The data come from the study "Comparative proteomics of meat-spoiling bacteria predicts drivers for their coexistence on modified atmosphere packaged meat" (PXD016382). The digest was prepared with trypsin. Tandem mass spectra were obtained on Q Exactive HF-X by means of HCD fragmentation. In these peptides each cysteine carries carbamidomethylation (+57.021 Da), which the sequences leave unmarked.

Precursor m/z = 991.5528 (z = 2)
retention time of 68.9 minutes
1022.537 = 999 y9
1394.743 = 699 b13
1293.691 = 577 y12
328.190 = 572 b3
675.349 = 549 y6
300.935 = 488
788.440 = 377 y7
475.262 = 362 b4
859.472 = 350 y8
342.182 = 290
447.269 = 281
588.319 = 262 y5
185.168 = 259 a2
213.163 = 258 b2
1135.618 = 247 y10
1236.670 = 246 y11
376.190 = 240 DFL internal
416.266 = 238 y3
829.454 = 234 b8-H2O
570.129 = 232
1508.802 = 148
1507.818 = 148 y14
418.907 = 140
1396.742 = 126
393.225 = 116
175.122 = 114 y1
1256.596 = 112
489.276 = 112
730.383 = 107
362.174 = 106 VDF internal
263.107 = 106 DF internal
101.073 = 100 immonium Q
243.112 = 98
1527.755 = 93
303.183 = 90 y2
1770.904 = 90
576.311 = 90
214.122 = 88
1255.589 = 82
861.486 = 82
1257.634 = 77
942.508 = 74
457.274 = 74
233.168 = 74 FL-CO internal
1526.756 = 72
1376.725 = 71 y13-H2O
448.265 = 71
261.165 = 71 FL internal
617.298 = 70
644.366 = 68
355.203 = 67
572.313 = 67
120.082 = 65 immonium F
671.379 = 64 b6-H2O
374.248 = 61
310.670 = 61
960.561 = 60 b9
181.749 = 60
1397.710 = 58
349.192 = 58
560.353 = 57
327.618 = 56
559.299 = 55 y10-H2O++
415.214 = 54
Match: IVDFLTGTIYAISGDIQR
Estimated confidence: high
Next best: none in contention
Mods: none; Formula: C90H144N22O28; Theoretical neutral mass: 1981.0520 Da; Precursor mass error: +19.7 ppm; Matched intensity: 66%; Cleavages seen: 14 of 17; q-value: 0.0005; Source protein: Cell division protein SepF (sepF, A0AAW8RAY9); Protein positions: 119-136; Observed mass: 1981.091 Da